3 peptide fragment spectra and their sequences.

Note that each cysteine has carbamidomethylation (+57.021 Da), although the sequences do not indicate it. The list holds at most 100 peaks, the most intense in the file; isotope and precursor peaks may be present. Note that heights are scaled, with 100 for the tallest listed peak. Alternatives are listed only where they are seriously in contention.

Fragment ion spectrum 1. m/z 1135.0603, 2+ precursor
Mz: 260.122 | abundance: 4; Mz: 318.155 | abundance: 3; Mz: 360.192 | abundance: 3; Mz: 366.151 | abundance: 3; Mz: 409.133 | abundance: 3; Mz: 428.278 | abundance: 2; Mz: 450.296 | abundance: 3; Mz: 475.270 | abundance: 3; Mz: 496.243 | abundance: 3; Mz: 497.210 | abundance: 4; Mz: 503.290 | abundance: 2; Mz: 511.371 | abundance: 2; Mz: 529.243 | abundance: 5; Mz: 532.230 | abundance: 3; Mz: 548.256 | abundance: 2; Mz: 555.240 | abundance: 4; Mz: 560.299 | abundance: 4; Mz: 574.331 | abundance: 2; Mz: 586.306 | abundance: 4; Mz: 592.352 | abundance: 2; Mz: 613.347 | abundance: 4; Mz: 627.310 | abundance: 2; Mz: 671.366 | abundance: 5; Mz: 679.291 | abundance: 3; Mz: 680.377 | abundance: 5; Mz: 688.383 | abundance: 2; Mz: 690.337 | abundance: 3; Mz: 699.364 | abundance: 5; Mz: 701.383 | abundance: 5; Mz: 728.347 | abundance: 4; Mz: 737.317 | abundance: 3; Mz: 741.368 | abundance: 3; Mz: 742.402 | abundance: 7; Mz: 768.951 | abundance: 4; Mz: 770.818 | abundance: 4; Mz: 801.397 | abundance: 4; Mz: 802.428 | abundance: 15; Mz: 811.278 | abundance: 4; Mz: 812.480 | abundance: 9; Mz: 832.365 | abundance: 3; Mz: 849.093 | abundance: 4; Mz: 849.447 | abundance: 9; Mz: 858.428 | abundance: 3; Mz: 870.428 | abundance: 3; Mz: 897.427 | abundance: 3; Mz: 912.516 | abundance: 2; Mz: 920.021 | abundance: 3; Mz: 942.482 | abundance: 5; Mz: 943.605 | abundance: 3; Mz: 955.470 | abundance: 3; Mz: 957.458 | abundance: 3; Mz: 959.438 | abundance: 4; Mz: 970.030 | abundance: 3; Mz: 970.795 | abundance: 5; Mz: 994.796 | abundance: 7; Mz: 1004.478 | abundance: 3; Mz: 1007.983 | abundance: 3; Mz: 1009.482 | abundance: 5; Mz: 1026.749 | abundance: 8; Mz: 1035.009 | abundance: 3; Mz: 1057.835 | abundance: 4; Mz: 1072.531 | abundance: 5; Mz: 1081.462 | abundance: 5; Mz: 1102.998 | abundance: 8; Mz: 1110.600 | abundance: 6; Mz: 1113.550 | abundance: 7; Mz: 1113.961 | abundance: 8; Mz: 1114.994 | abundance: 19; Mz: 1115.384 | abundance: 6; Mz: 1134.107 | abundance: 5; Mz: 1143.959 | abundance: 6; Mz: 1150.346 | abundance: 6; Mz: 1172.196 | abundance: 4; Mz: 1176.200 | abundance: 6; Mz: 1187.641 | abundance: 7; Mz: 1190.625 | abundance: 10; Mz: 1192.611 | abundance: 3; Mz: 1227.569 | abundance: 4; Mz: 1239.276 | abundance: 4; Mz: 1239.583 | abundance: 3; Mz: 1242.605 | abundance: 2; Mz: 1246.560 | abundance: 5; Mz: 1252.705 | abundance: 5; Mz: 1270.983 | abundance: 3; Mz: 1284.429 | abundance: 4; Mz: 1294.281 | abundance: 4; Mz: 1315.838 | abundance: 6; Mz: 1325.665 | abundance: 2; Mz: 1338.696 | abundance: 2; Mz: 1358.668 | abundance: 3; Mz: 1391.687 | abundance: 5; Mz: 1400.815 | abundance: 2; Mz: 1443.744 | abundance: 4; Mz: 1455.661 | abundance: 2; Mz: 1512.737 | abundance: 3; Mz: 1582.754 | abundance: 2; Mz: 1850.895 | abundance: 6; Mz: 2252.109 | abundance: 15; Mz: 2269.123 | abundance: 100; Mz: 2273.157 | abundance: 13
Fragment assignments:
y4 503.290
y5 560.299
y7 802.428
y11 1190.625
y17 1850.895
b5-H2O 529.243
Proposed peptide: M(ox)AVTQPNSSFFAGILEGELNK - 0.90
Theoretical neutral mass: 2268.1096 Da | Share of listed intensity explained: 8%

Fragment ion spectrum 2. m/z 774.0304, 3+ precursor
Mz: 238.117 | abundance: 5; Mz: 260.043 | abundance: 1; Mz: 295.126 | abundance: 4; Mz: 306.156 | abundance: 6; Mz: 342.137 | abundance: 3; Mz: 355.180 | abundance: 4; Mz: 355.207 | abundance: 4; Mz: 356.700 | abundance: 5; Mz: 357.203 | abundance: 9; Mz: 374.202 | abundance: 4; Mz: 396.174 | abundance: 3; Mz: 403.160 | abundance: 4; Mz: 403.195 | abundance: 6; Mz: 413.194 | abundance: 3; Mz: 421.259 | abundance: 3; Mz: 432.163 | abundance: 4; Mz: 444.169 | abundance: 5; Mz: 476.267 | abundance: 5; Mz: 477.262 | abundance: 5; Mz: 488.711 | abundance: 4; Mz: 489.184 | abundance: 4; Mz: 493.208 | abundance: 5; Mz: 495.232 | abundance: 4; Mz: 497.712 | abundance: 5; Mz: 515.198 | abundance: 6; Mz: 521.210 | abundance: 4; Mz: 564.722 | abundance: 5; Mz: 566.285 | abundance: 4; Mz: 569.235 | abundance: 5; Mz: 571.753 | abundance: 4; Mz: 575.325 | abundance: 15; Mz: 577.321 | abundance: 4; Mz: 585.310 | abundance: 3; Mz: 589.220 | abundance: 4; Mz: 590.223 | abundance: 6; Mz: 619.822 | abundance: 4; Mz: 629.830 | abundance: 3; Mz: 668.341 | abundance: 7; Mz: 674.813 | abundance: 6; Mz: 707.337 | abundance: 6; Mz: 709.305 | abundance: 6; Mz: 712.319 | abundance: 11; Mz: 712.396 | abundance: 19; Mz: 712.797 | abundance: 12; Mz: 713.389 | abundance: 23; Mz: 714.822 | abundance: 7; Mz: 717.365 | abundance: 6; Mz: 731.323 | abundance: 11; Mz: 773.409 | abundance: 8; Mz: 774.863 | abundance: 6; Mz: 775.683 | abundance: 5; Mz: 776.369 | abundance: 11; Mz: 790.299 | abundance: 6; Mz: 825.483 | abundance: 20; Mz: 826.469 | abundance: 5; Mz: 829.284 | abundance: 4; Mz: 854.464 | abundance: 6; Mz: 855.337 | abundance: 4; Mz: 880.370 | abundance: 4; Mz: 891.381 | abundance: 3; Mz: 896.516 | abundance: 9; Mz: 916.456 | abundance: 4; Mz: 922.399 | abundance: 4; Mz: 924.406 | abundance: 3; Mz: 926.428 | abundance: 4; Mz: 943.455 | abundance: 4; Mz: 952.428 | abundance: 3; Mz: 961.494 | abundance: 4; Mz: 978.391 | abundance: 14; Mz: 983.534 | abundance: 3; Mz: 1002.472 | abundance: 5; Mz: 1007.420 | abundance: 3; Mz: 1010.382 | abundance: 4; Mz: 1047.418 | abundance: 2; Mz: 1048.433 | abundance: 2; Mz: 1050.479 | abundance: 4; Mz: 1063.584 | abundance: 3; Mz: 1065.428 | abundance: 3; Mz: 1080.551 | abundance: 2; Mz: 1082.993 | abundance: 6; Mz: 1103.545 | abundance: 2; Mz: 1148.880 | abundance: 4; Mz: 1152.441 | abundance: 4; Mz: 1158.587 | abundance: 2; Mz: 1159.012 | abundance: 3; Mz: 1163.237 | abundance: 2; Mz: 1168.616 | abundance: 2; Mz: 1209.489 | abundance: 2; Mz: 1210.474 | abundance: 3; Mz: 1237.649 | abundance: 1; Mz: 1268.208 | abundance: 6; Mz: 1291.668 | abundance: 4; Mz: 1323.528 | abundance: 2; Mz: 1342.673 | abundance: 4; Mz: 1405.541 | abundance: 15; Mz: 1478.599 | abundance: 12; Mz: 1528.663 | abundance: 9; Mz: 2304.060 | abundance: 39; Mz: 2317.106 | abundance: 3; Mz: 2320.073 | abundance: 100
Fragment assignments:
y2 306.156
y4 476.267
y5 575.325
y6 712.396
y6(2+) 356.700
y7 825.483
y8 896.516
y11 1168.616
y13 1342.673
y18(2+) 916.456
b4 489.184
b7 790.299
b8 891.381
b9 978.391
b10 1065.428
b11 1152.441
b12 1209.489
b13 1323.528
b14(2+) 712.797
y12-H2O 1237.649
y12-NH3(2+) 619.822
b10-H2O 1047.418
b15-NH3 1478.599
prec 2320.073
int(ALHV) 421.259
Proposed peptide: RGCDVDSTSSSGNTALHVAVMR - 0.99
Theoretical neutral mass: 2319.0696 Da | Share of listed intensity explained: 39%

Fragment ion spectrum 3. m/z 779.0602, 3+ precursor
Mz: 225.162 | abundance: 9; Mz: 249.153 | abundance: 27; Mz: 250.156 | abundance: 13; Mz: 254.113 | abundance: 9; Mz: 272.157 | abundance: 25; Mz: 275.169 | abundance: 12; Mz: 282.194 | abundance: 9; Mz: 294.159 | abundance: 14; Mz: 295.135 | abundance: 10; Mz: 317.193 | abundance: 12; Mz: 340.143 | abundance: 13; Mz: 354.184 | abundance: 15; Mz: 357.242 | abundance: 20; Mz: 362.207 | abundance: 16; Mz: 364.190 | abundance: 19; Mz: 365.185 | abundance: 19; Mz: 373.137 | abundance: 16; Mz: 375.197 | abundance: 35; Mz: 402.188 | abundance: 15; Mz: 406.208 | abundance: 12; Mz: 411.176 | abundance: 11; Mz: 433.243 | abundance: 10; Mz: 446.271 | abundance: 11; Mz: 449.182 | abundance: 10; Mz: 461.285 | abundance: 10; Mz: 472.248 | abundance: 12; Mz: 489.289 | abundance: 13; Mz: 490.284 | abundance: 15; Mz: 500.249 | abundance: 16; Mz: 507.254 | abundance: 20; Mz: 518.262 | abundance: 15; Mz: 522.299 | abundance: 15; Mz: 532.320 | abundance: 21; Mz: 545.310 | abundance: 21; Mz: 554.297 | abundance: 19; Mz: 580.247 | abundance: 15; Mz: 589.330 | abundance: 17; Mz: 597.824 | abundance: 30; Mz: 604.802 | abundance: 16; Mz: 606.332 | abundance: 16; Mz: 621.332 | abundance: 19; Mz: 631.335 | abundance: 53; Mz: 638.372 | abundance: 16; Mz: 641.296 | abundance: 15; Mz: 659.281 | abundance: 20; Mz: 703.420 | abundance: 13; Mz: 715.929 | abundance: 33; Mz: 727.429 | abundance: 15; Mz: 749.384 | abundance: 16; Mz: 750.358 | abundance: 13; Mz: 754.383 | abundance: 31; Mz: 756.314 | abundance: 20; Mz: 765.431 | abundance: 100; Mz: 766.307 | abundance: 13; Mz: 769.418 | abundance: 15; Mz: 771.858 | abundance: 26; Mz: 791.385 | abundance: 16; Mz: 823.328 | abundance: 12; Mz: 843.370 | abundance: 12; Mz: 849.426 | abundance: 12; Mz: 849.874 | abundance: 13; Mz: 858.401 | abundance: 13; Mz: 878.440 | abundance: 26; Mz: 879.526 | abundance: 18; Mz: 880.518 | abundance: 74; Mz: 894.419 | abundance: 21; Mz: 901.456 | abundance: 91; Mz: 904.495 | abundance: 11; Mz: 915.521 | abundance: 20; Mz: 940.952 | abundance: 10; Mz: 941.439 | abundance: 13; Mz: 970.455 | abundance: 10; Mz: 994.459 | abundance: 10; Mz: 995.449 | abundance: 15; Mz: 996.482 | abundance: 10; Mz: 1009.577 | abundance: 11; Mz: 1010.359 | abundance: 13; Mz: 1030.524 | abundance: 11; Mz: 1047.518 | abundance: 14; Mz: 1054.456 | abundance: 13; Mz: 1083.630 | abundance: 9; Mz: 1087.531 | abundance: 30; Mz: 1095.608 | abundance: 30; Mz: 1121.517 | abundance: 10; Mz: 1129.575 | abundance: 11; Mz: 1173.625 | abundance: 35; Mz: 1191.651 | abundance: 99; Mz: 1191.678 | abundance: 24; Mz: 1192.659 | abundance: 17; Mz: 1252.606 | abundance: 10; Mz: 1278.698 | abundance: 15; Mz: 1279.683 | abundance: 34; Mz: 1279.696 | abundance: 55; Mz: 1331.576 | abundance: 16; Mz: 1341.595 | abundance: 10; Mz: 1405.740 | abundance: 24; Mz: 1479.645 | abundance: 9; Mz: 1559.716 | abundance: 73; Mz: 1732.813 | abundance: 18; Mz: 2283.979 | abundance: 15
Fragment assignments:
y3 275.169
y4 406.208
y5 507.254
y7 749.384
y7(2+) 375.197
y8 878.440
y10 1121.517
y17 1732.813
b3 272.157
b5 532.320
b10 915.521
y15-NH3 1559.716
y17-NH3(2+) 858.401
Proposed peptide: GITIFAVGVGNANQDELETMAGK - 0.90
Theoretical neutral mass: 2334.1526 Da | Share of listed intensity explained: 15%

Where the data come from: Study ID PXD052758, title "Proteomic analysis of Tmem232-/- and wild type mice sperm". The material is from Mus musculus. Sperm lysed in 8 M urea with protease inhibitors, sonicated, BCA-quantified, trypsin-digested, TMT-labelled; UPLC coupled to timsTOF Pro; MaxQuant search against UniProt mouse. Enzyme: trypsin. Tandem mass spectra were obtained on timsTOF Pro. Fragment m/z values are singly charged equivalents where a charge could be assigned, and as recorded otherwise.